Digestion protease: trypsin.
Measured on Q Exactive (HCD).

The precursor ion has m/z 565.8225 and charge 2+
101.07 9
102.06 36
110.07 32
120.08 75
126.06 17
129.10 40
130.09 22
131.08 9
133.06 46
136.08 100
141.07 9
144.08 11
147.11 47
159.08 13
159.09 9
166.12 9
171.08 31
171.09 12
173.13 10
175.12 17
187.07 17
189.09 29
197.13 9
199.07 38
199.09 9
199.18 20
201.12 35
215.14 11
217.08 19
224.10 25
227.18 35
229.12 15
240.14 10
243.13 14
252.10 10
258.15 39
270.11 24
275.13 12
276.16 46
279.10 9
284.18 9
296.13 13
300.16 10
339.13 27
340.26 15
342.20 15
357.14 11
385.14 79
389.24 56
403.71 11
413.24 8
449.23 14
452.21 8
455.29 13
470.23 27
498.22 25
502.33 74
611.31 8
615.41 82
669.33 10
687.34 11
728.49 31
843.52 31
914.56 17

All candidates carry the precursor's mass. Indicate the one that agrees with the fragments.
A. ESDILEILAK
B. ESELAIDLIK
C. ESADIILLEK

C; ESADIILLEK. Totals of matched b and y ions: 3 for A, 3 for B and 9 for C.

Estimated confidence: 0.99
Identified fragments: a1 (102.06), y1-18 (129.10), y1-17 (130.09), SA-28 internal (131.08), SA-18 internal (141.07), y1 (147.11), SA internal (159.08), AD internal (187.07), a2 (189.09), b2-18 (199.07), II-28 internal (199.18), DI-28 internal (201.12), LE-28 internal (215.14), b2 (217.08), II internal (227.18), DI internal (229.12), LE internal (243.13), y2-18 (258.15), b3-18 (270.11), y2 (276.16), ADI internal (300.16), IIL internal (340.26), DII internal (342.20), b4-18 (385.14), y3 (389.24), ADII internal (413.24), DIIL internal (455.29), b5-18 (498.22), y4 (502.33), b6-18 (611.31), y5 (615.41), y6 (728.49), y7 (843.52), y8 (914.56)